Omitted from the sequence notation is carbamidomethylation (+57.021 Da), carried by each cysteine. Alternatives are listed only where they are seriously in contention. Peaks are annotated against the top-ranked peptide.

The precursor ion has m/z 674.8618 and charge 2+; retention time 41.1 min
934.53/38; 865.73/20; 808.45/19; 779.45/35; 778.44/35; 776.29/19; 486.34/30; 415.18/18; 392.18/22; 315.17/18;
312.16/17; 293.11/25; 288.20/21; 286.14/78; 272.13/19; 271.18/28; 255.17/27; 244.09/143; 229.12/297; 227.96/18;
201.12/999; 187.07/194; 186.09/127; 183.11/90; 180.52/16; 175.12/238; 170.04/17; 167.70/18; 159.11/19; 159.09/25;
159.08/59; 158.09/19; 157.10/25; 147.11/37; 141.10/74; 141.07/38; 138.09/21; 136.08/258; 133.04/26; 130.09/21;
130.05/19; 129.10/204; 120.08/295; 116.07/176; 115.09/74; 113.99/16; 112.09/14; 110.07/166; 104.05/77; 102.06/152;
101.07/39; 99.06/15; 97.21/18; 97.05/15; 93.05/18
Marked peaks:
- 102.06: immonium E
- 112.09: immonium R-NH3
- 129.10: GV-CO internal
- 136.08: immonium Y
- 157.10: GV internal
- 158.09: y1-NH3
- 159.08: GE-CO internal
- 175.12: y1
- 187.07: GE internal
- 201.12: a2
- 229.12: b2
- 244.09: GEG internal
- 271.18: y2-NH3
- 286.14: b3
- 288.20: y2
- 293.11: YE internal
- 392.18: VYE internal
- 415.18: b4
- 486.34: y4
- 778.44: y6
- 779.45: y6 M+1
- 934.53: y8
ID: DLGEGVYEVVLR
Match confidence: confident
Mods: none
Formula: C60H97N15O20
Monoisotopic mass: 1347.7034 Da
Precursor error: +4.2 ppm
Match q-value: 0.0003
Organism: Vibrio anguillarum
Measured neutral mass: 1347.709 Da
Order not fixed by the main ion series: D1-L2, G5-V6, Y7-E8

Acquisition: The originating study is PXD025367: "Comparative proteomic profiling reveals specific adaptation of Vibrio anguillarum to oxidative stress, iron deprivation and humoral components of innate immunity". Material from Vibrio anguillarum was analysed. The digesting enzyme was trypsin. MS instrument: Q Exactive | fragmentation: HCD.